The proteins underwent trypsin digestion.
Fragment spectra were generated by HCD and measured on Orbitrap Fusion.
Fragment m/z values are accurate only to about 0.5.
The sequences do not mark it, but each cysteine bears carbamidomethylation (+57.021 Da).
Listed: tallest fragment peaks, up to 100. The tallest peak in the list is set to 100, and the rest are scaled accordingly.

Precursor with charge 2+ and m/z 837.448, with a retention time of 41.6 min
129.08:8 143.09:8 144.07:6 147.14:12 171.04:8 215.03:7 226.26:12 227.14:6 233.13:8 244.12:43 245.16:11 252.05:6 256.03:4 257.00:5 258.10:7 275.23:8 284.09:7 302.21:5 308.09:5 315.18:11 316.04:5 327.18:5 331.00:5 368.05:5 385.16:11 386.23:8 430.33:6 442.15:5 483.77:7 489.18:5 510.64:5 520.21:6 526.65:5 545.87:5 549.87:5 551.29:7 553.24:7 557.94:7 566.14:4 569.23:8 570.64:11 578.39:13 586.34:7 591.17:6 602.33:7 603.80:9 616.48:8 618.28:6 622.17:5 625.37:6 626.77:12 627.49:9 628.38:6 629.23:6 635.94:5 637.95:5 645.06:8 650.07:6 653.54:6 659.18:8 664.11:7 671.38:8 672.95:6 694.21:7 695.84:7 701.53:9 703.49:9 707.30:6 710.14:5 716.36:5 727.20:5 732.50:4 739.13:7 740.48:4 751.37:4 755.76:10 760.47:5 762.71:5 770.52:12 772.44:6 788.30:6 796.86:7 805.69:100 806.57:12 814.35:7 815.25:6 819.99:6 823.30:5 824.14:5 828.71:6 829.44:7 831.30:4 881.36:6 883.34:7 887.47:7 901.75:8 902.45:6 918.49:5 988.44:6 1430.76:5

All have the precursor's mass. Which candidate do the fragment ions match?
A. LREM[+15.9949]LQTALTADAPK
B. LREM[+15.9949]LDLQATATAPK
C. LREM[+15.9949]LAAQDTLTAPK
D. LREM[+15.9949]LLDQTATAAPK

Option D. b and y ions matched in the spectrum: 11 for A, 9 for B, 8 for C and 14 for D.

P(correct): 99%
Assignments: 147.14 = y1, 244.12 = y2, 315.18 = y3, 902.45 = y9, 772.44 = b6, 887.47 = b7, 1430.76 = b13, 129.08 = y1-H2O, 226.26 = y2-H2O, 385.16 = y8-H2O++, 252.05 = b2-H2O